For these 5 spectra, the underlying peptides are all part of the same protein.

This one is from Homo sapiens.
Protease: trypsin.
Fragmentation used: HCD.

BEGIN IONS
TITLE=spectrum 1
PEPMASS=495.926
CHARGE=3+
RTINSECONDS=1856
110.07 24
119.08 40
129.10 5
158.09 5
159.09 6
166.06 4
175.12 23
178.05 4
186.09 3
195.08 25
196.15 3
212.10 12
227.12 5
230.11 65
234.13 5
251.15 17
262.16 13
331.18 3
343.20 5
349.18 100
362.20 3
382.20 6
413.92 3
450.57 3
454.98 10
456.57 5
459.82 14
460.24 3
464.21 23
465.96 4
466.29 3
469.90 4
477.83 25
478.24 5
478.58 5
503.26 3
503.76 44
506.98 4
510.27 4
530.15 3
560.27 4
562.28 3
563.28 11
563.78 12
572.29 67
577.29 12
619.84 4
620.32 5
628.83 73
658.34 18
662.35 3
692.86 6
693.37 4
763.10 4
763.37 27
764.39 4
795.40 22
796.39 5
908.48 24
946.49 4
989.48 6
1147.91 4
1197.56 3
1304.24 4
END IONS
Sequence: TQLHSRWLDSSR
How sure: firm, 99%
Could also be: none
Assignments:
349.18: y3+
628.83: y10++
572.29: y9++
230.11: b2+
503.76: y8++
763.37: y6+
110.07: imm(H)
175.12: y1+
464.21: y4+
251.15: int(LH)
262.16: y2+
563.78: y9-NH3++
577.29: y5+
212.10: b2-H2O+
563.28: y9-H2O++
692.86: y11++
159.09: imm(W)
989.48: y8-NH3+
382.20: y6++
158.09: y1-NH3+
343.20: b3+
620.32: y10-NH3++
560.27: y5-NH3+
460.24: y7++
362.20: b6++
331.18: y3-H2O+
503.26: b8-NH3++

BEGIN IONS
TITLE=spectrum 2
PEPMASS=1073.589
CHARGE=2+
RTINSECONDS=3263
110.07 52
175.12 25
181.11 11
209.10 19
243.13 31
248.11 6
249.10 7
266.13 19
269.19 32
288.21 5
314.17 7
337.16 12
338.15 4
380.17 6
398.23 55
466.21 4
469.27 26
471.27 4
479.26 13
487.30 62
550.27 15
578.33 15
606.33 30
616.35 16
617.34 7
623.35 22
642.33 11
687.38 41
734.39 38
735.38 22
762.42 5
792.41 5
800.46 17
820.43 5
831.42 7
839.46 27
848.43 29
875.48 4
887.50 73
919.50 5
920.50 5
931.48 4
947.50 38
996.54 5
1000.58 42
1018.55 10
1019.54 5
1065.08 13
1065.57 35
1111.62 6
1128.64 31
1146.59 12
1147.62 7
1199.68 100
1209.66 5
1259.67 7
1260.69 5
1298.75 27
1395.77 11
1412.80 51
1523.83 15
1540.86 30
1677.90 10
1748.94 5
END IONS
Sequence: [+42.0106]-ILEAHQNVAQLSLAEAQLR
How sure: firm, 99%
Could also be: none
Assignments:
1199.68: y11+
887.50: y8+
487.30: y4+
398.23: b3+
110.07: imm(H)
1412.80: y13+
1000.58: y9+
687.38: y6+
734.39: b6+
947.50: b8+
269.19: b2+
1128.64: y10+
243.13: int(LE)
1540.86: y14+
606.33: b5+
848.43: b7+
1298.75: y12+
839.46: y15++
469.27: b4+
175.12: y1+
266.13: int(HQ)
209.10: int(AH)
800.46: y7+
616.35: y5+
1523.83: y14-NH3+
578.33: a5+
1065.08: p-NH3++
337.16: int(AHQ)
1146.59: b10+
1395.77: y13-NH3+
181.11: int(AH-CO)
1018.55: b9+
1677.90: y15+
1259.67: b11+
314.17: int(LEA)
380.17: int(HQN)
1111.62: y10-NH3+
288.21: y2+
762.42: y14-NH3++
1748.94: y16+
466.21: int(EAHQ)
338.15: int(EAH)

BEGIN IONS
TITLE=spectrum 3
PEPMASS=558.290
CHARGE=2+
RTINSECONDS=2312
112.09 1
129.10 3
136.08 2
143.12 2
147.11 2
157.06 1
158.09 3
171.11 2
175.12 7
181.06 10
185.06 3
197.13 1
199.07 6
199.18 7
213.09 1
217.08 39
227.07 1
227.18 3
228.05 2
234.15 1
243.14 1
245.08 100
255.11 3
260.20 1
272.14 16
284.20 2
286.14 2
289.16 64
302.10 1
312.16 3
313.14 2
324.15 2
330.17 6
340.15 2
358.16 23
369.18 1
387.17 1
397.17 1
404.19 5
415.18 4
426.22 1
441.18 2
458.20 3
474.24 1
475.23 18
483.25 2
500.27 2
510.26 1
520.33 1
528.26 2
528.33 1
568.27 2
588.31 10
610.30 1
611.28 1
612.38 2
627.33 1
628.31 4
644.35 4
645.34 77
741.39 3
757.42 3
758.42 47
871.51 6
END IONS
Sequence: DEILGIAN[+0.9840]NR
How sure: firm, 99%
Could also be: none
Assignments:
245.08: b2+
645.34: y6+
289.16: y2+
758.42: y7+
217.08: a2+
358.16: b3+
475.23: y4+
272.14: y2-NH3+
588.31: y5+
175.12: y1+
199.18: int(IL-CO)
330.17: a3+
871.51: y8+
404.19: y3+
628.31: y6-NH3+
458.20: y4-NH3+
227.18: int(IL)
741.39: y7-NH3+
158.09: y1-NH3+
284.20: int(ILG)
340.15: b3-H2O+
171.11: int(LG)
143.12: int(LG-CO)
227.07: b2-H2O+
112.09: imm(R-NH3)
510.26: b5-H2O+
387.17: y3-NH3+
243.14: int(EI)

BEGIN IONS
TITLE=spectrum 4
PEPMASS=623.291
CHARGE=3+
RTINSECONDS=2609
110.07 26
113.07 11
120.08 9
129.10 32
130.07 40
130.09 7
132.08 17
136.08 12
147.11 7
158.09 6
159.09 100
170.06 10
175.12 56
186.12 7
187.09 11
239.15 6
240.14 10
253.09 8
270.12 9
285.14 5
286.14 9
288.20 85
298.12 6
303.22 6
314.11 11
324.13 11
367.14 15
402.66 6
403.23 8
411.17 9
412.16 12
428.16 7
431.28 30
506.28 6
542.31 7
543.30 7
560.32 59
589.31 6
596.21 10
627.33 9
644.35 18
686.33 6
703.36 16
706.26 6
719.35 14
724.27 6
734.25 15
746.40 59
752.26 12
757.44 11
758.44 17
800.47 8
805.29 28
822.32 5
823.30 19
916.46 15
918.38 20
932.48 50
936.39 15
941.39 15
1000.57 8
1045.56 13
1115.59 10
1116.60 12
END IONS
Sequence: [-17.0265]-QDWSDHAIWWEQKR
How sure: firm, 99%
Could also be: none
Assignments:
159.09: imm(W)
560.32: y4+
746.40: y5+
175.12: y1+
932.48: y6+
431.28: y3+
805.29: b7-H2O+
110.07: imm(H)
918.38: b8-H2O+
823.30: b7+
936.39: b8+
734.25: b6-H2O+
1045.56: y7+
752.26: b6+
1116.60: y8+
324.13: int(DHA)
627.33: y9++
411.17: int(SDHA)
253.09: int(DH)
542.31: y4-H2O+
303.22: y2+
158.09: y1-NH3+
724.27: a6+

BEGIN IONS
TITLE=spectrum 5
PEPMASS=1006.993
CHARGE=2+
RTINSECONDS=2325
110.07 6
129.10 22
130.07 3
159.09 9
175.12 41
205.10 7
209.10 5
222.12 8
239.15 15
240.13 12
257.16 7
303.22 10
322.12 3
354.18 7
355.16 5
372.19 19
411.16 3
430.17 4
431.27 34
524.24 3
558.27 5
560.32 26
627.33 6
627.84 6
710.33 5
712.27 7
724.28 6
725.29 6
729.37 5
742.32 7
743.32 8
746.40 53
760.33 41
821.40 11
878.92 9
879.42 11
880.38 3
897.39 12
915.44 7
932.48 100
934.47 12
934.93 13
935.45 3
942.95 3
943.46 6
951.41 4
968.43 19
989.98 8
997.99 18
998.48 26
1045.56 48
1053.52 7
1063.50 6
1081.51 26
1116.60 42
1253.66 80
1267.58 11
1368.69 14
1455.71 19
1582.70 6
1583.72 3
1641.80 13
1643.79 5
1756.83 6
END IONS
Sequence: KQDWSDHAIWWEQKR
How sure: firm, 99%
Could also be: none
Assignments:
932.48: y6+
1253.66: y9+
746.40: y5+
1045.56: y7+
1116.60: y8+
760.33: b6+
175.12: y1+
431.27: y3+
1081.51: b9+
998.48: p-NH3++
560.32: y4+
968.43: b8+
1455.71: y11+
372.19: b3+
997.99: p-H2O++
239.15: b2-H2O+
1368.69: y10+
1641.80: y12+
240.13: b2-NH3+
897.39: b7+
821.40: y12++
879.42: y13++ 13C
303.22: y2+
159.09: imm(W)
878.92: y13++
915.44: y6-NH3+
1053.52: a9+
742.32: b6-H2O+
257.16: b2+
354.18: b3-H2O+
627.33: y9++
110.07: imm(H)
1756.83: y13+
943.46: y14++ 13C
1063.50: b9-H2O+
355.16: b3-NH3+
558.27: b4+
729.37: y5-NH3+
209.10: int(HA)
430.17: int(QDW)
942.95: y14++
411.16: int(SDHA)

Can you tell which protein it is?
Fermitin family homolog 3 (FERMT3, Q86UX7).

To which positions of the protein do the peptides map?
KQDWSDHAIWWEQKR (56-70), QDWSDHAIWWEQKR (57-70), TQLHSRWLDSSR (223-234), ILEAHQNVAQLSLAEAQLR (524-542), DEILGIANNR (568-577).

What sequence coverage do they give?
56 of 667 residues; coverage 8%.